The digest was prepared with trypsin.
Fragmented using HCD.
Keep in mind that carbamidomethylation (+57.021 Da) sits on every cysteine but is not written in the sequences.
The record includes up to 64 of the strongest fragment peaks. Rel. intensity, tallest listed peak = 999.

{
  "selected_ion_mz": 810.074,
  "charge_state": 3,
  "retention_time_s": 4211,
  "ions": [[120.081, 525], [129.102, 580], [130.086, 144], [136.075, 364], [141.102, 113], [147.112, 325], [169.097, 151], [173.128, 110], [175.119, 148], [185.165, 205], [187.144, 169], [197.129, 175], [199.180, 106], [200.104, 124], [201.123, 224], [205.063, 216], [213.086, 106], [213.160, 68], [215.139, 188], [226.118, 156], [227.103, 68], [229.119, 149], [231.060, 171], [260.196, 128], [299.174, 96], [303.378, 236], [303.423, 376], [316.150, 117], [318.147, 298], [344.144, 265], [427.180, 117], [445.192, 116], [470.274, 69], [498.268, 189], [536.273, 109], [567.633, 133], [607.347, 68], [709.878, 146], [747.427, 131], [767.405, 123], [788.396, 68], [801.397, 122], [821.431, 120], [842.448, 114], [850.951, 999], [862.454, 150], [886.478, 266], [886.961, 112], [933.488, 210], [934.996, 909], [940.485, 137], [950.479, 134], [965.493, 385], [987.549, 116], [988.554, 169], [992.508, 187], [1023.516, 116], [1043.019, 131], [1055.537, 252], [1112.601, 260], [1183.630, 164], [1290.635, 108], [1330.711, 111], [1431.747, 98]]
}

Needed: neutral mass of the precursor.
Taking the proton mass 1.00728 off the m/z and then multiplying by 3 gives 2427.200 Da.

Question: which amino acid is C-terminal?
Arginine, symbol R.

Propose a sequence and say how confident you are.
DDLTDPAPATTFAHLDATTVLSR (confidence 0.99)

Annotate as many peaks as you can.
- 175.119: y1
- 747.427: y7
- 862.454: y8
- 1112.601: y10
- 1183.630: y11
- 1330.711: y12
- 1431.747: y13
- 850.951: y16^2
- 886.478: y17^2
- 934.996: y18^2
- 992.508: y19^2
- 1043.019: y20^2
- 231.060: b2
- 344.144: b3
- 445.192: b4
- 842.448: y16-17^2
- 427.180: b4-18
- 316.150: a3
- 120.081: Imm-F

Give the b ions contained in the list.
b2, b3 and b4.

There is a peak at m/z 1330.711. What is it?
The peak at m/z 1330.711 comes from y12, that is, the last 12 residues (FAHLDATTVLSR), charge 1+.

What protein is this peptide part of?
ATP synthase subunit beta (atpD, A0A2B4R7U7), residues 1015 to 1037 (other genes whose proteins hold it: 1).